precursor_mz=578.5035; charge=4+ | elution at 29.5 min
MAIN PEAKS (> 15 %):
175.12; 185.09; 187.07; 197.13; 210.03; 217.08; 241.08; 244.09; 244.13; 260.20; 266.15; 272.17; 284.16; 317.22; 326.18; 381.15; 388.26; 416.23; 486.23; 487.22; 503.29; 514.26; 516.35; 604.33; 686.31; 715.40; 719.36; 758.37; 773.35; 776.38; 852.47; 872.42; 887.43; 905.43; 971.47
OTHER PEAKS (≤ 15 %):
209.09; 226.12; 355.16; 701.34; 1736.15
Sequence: KDQ[Deamidated]GGYTM[Oxidation]HQDQEGDTDAGLK
Probability correct: 35%
Close rivals: KDQGGYTM[Oxidation]HQ[Deamidated]DQEGDTDAGLK, 30%; KDQGGYTM[Oxidation]HQDQ[Deamidated]EGDTDAGLK, 20%; KDQGGYTM[Oxidation]HQDQEGDTDAGLK at M+1, 10%
Peak labels, assuming the first:
y2 260.20
y3 317.22
y4 388.26
y5 503.29
y6 604.33
y7 719.36
y8 776.38
y9 905.43
b2 244.13
b5 487.22
y7-H2O 701.34
y8-H2O 758.37
y9-H2O 887.43
b2-H2O 226.12
b3-H2O 355.16
internal-Q[Deamidated]G 187.07
internal-DT 217.08
internal-QD 244.09
internal-HQD 381.15

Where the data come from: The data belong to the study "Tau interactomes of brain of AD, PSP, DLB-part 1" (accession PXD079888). Biological source: Homo sapiens. Recorded for this sample: material: postmortem brain; clinical group: dementia with Lewy bodies; treatment: pull-down with T18 anti-misfolded tau antibody. Digestion: trypsin. Acquisition details: instrument Q Exactive, fragmentation HCD.